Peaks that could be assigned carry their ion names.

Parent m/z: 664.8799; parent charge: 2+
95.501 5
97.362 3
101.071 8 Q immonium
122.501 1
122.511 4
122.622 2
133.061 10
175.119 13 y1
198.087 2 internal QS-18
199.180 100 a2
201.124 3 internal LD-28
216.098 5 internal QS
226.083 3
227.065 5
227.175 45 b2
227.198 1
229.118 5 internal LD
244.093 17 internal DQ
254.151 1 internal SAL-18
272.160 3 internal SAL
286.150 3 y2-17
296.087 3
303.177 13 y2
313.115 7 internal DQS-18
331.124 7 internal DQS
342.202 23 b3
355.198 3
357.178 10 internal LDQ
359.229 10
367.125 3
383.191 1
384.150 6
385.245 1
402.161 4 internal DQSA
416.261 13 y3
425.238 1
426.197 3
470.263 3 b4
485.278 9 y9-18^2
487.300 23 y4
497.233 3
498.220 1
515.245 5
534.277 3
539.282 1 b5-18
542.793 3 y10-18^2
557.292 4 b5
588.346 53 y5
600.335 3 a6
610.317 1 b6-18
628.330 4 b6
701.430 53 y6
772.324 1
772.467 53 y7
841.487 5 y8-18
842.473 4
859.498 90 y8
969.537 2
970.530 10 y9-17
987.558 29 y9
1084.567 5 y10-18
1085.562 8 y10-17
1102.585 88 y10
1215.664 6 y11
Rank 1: LLDQSALTALQR
Match probability: 99%
Alternative assignments: nothing close
Mods: none
Calculated monoisotopic mass: 1327.7460 Da
Mass error: -0.5 ppm
Bonds covered: 11 of 11
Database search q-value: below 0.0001
Species: Paracoccus denitrificans
Neutral mass: 1327.745 Da

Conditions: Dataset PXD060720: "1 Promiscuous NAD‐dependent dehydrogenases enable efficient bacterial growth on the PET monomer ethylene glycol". Organism of origin: Paracoccus denitrificans SD1. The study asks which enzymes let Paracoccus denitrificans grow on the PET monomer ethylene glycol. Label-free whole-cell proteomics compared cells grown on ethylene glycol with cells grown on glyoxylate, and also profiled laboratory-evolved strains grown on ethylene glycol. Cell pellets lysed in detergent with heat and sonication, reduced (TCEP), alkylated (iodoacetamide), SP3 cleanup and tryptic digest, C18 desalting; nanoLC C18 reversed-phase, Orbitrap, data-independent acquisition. Sample conditions: material: cells. The digesting enzyme was trypsin. Fragmentation was carried out by HCD, with Orbitrap Exploris 480 as the instrument.